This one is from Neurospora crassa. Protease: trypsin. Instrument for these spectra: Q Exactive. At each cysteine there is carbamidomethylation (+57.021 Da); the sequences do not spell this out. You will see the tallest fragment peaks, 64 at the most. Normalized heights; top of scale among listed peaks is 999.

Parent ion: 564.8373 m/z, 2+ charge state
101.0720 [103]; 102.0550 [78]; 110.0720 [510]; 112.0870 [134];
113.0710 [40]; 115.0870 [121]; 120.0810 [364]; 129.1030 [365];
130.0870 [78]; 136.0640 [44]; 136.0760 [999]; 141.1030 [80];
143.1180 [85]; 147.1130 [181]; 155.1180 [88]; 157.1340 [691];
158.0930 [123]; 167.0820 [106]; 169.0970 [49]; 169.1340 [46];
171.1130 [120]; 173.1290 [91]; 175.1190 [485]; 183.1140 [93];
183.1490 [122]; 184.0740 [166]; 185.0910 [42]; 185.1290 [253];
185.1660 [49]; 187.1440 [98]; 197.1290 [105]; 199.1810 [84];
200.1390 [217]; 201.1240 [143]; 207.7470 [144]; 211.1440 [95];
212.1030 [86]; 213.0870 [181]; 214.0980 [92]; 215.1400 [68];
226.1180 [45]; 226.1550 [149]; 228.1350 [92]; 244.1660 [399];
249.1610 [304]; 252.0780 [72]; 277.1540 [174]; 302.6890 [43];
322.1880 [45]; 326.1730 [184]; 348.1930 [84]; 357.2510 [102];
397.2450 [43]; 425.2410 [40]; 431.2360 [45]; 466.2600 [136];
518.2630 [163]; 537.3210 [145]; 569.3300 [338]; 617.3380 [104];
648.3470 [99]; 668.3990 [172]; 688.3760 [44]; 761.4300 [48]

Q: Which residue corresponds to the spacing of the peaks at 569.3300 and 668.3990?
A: The separation is 99.0690, consistent with valine (V) at residue mass 99.0684.

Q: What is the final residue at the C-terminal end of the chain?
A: Lysine [K].

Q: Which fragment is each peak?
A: 147.1130 (y1 +K), 244.1660 (y2 +P), 357.2510 (y3 +L), 569.3300 (y5 +PD), 668.3990 (y6 +V), 185.1290 (b2 +AI), 348.1930 (b3 +Y), 129.1030 (y1-H2O), 130.0870 (y1-NH3), 226.1550 (y2-H2O), 157.1340 (a2), 326.1730 (int. PDL), 425.2410 (int. IVPD), 136.0760 (imm. Y)

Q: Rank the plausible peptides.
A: AIYIVPDLPK
Reliability: very strong, 99%

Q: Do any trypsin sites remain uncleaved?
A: There are none.

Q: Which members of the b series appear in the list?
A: b2 and b3.

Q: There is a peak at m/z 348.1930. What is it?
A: m/z 348.1930 is assigned as b3, that is, the first 3 residues (AIY), charge 1+.